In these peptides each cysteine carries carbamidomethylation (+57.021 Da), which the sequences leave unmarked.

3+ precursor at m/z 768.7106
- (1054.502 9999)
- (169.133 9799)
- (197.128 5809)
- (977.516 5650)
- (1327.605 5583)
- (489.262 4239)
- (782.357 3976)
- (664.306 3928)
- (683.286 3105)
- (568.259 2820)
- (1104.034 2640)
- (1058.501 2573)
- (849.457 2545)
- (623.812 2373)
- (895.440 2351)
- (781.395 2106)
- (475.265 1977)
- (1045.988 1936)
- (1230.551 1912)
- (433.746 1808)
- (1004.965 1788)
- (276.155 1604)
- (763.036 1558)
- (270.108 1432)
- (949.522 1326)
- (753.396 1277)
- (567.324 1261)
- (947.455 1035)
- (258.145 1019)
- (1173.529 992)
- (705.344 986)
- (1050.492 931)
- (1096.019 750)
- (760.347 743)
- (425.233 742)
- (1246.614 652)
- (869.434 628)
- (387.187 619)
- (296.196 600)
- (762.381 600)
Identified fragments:
* 276.16 = y2
* 568.26 = y4
* 683.29 = y5
* 782.36 = y6
* 895.44 = y7
* 1058.50 = y8
* 1173.53 = y9
* 1230.55 = y10
* 1327.61 = y11
* 664.31 = y11²⁺
* 947.46 = y16²⁺
* 1004.97 = y17²⁺
* 1054.50 = y18²⁺
* 1104.03 = y19²⁺
* 197.13 = b2
* 296.20 = b3
* 567.32 = b5
* 849.46 = b8
* 425.23 = b8²⁺
* 977.52 = b9
* 489.26 = b9²⁺
* 1246.61 = b12
* 623.81 = b12²⁺
* 705.34 = b13²⁺
* 258.15 = y2-H2O
* 387.19 = y3-H2O
* 1045.99 = y18-NH3²⁺
* 169.13 = a2
* 949.52 = a9
* 763.04 = parent-NH3³⁺
* 270.11 = internal PGD
Best match: PVVDRPANQPGDYLVDYEEK
Reliability: 99%
PTMs: none | Molecular formula: C102H154N26O35 | Error: +1.3 ppm | Share of listed intensity explained: 89% | Backbone bonds with an ion: 15 of 19 | Observed mass: 2303.110 Da | Residues whose order the peaks leave open: P6-N8, Y17-E18, E19-K20

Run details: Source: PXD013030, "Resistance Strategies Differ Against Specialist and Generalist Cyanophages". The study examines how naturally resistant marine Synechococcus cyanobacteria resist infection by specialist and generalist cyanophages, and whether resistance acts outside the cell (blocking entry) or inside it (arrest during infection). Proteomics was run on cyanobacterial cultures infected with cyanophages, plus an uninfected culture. Recorded for this sample: organism: Synechococcus; treatment: cyanophage infection. Enzymatic digestion was performed using trypsin. Instrument used: Q Exactive. Fragmentation used: HCD.